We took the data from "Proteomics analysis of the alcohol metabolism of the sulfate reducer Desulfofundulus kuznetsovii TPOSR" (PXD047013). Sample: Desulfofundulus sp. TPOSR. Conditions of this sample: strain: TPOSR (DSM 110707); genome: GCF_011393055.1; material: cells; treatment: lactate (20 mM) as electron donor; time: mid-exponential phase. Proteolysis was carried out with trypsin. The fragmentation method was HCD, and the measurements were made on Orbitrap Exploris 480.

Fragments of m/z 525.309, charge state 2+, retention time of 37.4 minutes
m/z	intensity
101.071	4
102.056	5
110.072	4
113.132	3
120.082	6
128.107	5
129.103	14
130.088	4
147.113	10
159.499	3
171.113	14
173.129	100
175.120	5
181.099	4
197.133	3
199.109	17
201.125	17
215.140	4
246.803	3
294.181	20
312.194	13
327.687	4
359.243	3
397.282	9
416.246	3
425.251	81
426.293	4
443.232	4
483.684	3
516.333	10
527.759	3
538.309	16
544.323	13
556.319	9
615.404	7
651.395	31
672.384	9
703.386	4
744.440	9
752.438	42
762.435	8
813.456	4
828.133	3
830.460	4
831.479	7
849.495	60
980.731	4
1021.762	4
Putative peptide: SIPTLIMFK
Estimated probability: 99%
Modifications: none; Molecular formula: C50H84N10O12S; Calculated monoisotopic mass: 1048.5991 Da; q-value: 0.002; Protein match: Thioredoxin (SAMN02745219_02270, A0A1M6ICE5); Protein positions: 72-80; Neutral mass: 1048.603 Da; Termini: one end was not made by the enzyme; Residues whose order the peaks leave open: S1-I2, I6-M7
Fragment assignments: 120.082 [immonium F] | 129.103 [y1-H2O] | 130.088 [y1-NH3] | 147.113 [y1] | 171.113 [PT-CO internal] | 173.129 [a2] | 181.099 [PT-H2O internal] | 199.109 [PT internal] | 201.125 [b2] | 215.140 [TL internal] | 294.181 [y2] | 312.194 [IPT internal] | 416.246 [y7-H2O 2+] | 425.251 [y7 2+] | 538.309 [y4] | 556.319 [PTLIM internal] | 651.395 [y5] | 703.386 [PTLIMF internal] | 752.438 [y6] | 831.479 [y7-H2O] | 849.495 [y7]